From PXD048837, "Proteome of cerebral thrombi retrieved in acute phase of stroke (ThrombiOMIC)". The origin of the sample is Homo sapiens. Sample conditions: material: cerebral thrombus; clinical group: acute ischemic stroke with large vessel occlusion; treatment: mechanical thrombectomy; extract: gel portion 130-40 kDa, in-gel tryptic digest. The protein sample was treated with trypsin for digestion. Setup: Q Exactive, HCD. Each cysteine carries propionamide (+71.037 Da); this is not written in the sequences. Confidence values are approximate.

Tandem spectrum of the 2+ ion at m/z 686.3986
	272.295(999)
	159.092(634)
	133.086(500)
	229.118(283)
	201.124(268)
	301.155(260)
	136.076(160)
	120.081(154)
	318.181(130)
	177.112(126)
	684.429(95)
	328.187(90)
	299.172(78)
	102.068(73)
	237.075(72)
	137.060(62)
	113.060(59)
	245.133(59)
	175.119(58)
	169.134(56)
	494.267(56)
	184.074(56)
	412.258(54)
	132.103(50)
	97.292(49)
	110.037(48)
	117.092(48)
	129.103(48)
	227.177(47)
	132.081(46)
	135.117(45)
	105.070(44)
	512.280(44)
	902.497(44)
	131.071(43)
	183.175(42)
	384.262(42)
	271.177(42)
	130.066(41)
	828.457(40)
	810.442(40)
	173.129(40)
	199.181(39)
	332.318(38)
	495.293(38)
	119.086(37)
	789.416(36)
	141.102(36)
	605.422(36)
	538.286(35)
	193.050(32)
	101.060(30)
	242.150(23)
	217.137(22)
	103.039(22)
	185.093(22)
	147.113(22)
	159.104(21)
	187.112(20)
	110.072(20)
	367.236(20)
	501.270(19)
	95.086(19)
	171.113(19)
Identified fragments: 132.103 -> y1 +L, 318.181 -> y2 +W, 229.118 -> b2 +DL, 328.187 -> b3 +V, 828.457 -> b9, 512.280 -> b5-H2O, 810.442 -> b9-H2O, 201.124 -> a2, 242.150 -> internal-GAL, 299.172 -> internal-LGGA, 159.092 -> immonium W
Call: DLVTTLGGALLWL
Confidence: 0.55
Measured neutral mass: 1370.783 Da